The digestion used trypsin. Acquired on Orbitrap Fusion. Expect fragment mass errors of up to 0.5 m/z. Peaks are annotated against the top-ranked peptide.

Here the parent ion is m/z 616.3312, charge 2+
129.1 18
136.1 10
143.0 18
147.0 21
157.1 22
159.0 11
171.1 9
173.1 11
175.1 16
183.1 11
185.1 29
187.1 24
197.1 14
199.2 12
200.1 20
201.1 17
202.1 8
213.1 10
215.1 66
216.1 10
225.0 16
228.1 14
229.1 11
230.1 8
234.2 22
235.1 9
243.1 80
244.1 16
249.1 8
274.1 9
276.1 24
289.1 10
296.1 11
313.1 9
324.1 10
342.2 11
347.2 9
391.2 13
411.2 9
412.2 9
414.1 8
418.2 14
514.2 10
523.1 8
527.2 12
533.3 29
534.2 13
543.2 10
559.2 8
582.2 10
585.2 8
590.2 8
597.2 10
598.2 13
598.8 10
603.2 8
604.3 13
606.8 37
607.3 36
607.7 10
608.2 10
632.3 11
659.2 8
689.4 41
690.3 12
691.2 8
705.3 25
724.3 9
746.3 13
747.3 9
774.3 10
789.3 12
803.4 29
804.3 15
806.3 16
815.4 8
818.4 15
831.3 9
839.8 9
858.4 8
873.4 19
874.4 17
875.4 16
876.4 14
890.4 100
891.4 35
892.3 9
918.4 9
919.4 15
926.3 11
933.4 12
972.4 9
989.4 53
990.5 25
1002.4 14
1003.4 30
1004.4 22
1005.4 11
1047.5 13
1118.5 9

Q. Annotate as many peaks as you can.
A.
* 147.0 = y1
* 234.2 = y2
* 347.2 = y3
* 418.2 = y4
* 533.3 = y5
* 632.3 = y6
* 689.4 = y7
* 803.4 = y8
* 890.4 = y9
* 989.4 = y10
* 243.1 = b2
* 342.2 = b3
* 543.2 = b5
* 129.1 = y1-H2O
* 873.4 = y9-NH3
* 225.0 = b2-H2O
* 324.1 = b3-H2O
* 411.2 = b4-H2O
* 582.2 = b6-H2O
* 215.1 = a2
* 607.3 = prec-H2O++
* 534.2 = y5 M+1
* 690.3 = y7 M+1
* 804.3 = y8 M+1
* 891.4 = y9 M+1
* 990.5 = y10 M+1

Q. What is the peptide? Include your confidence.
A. ELVSNGVDAISK (99%)

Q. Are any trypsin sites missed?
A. The peptide contains none.

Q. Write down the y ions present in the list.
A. y1, y2, y3, y4, y5, y6, y7, y8, y9 and y10.

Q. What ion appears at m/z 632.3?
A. The signal at m/z 632.3 corresponds to y6, namely the last 6 residues (VDAISK), charge 1+.